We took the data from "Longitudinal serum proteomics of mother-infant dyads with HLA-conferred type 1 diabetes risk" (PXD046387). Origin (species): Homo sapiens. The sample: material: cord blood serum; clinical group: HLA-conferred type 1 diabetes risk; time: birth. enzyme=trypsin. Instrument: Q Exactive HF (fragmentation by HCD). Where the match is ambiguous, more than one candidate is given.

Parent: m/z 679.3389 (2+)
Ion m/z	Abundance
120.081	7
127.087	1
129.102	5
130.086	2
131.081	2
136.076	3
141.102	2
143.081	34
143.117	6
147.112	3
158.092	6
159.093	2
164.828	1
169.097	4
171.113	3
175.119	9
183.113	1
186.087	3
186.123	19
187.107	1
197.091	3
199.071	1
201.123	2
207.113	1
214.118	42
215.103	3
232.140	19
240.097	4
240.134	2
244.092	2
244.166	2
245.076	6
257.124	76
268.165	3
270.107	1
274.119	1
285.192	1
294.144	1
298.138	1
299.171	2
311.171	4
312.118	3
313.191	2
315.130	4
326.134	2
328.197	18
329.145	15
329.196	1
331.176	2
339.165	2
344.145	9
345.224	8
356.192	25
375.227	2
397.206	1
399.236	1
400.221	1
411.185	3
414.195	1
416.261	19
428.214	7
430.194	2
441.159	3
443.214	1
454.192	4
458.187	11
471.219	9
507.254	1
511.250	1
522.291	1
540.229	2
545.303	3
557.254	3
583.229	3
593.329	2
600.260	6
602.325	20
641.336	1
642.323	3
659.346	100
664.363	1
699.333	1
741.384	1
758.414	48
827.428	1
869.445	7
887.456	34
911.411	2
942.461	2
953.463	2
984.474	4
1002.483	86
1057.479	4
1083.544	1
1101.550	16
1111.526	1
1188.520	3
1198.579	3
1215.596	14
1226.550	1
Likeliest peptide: [+43.0058]-VNVDEVGGEALGR
How sure: moderate, 75%
Precursor neutral mass: 1356.663 Da
Fragment assignments: 175.119 [y1 +R], 232.140 [y2 +G], 345.224 [y3 +L], 416.261 [y4 +A], 545.303 [y5 +E], 602.325 [y6 +G], 659.346 [y7 +G], 758.414 [y8 +V], 887.456 [y9 +E], 1002.483 [y10 +D], 1101.550 [y11 +V], 1215.596 [y12 +N], 143.081 [b1 +[+43.0058]-V], 257.124 [b2 +N], 356.192 [b3 +V], 471.219 [b4 +D], 600.260 [b5 +E], 699.333 [b6 +V], 158.092 [y1-NH3], 399.236 [y4-NH3], 641.336 [y7-H2O], 642.323 [y7-NH3], 741.384 [y8-NH3], 869.445 [y9-H2O], 984.474 [y10-H2O], 1083.544 [y11-H2O], 240.097 [b2-NH3], 339.165 [b3-NH3], 454.192 [b4-NH3], 583.229 [b5-NH3], 328.197 [a3], 143.117 [LG-CO internal], 171.113 [LG internal], 186.123 [NV-CO internal], 187.107 [VD-CO internal], 214.118 [NV internal], 215.103 [VD internal], 244.092 [GGE internal], 245.076 [DE internal], 315.130 [GGEA internal], 326.134 [VDE-H2O internal], 329.145 [NVD internal], 344.145 [VDE internal], 443.214 [VDEV internal], 458.187 [NVDE internal]